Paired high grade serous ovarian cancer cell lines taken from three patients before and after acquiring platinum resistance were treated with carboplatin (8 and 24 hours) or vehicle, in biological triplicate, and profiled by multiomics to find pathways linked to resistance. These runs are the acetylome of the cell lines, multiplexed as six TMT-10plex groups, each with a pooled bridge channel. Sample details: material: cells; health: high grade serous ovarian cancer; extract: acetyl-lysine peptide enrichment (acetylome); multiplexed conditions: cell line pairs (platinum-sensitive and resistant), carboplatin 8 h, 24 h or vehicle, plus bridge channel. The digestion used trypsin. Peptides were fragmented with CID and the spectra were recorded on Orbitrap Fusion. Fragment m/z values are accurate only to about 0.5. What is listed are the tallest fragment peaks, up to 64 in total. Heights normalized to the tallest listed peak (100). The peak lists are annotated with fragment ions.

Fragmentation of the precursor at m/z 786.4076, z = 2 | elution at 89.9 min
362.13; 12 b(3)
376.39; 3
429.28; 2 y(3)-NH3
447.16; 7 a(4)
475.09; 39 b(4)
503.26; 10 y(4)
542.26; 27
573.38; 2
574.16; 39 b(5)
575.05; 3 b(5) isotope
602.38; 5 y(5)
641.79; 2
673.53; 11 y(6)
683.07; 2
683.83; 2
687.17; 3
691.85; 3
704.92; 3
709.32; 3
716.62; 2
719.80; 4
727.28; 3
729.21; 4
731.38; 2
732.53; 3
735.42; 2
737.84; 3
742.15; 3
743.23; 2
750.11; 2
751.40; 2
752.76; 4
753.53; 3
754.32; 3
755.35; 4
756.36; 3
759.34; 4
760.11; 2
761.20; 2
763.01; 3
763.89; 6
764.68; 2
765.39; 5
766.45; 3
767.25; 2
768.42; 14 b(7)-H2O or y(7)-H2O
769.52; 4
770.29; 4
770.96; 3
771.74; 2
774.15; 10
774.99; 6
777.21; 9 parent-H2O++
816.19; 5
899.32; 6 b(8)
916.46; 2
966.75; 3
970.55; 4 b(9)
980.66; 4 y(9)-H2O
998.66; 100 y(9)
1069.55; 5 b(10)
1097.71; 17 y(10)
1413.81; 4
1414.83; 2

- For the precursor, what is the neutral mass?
  Take the m/z, subtract 1.00728, multiply what remains by 2, and you get 1570.801 Da.

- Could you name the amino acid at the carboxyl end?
  Arginine, written R.

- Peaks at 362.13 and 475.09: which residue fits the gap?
  A residue mass of 113.08, that of leucine or isoleucine (L/I), matches the observed gap of 112.96.

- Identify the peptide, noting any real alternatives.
  - (+42.01)-M(+15.99)DGIVPDIAVGTK(+42.01)R, 0.99

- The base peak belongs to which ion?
  mz=998.66; ion=y(9); description=the last 9 residues (PDIAVGTKR), charge 1+

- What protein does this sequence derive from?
  Polypyrimidine tract-binding protein 1 (PTBP1, P26599), residues 1 to 14.

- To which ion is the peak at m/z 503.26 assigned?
  You are looking at y(4) at m/z 503.26, which corresponds to the last 4 residues (GTKR), charge 1+.